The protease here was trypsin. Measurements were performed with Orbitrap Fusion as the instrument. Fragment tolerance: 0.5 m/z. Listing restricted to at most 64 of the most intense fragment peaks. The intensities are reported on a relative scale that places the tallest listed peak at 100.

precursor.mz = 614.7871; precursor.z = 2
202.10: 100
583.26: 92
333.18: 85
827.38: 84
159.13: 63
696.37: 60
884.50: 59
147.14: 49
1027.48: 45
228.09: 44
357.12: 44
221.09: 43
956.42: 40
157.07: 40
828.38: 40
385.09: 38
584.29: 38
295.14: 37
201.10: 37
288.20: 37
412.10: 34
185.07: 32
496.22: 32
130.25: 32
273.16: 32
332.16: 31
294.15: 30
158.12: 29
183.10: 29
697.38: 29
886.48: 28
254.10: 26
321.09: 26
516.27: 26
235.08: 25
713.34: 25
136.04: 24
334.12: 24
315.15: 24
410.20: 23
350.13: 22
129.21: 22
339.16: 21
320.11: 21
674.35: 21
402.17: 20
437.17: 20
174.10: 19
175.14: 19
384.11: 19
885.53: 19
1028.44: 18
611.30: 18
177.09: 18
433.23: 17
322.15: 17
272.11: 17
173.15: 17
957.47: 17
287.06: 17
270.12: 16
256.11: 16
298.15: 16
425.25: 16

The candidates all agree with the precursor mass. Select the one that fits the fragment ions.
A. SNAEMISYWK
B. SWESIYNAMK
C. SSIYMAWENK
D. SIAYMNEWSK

Option A.

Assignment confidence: secure
Ions assigned: y1 +K at 147.14 | y2 +W at 333.18 | y3 +Y at 496.22 | y4 +S at 583.26 | y5 +I at 696.37 | y6 +M at 827.38 | y7 +E at 956.42 | y8 +A at 1027.48 | b2 +SN at 202.10 | b3 +A at 273.16 | b4 +E at 402.17 | y2-H2O at 315.15 | b2-NH3 at 185.07 | b3-NH3 at 256.11 | b4-H2O at 384.11 | b4-NH3 at 385.09 | a2 at 174.10 | immonium Y at 136.04 | immonium W at 159.13 | y4 isotope at 584.29 | y5 isotope at 697.38 | y6 isotope at 828.38 | y7 isotope at 957.47 | y8 isotope at 1028.44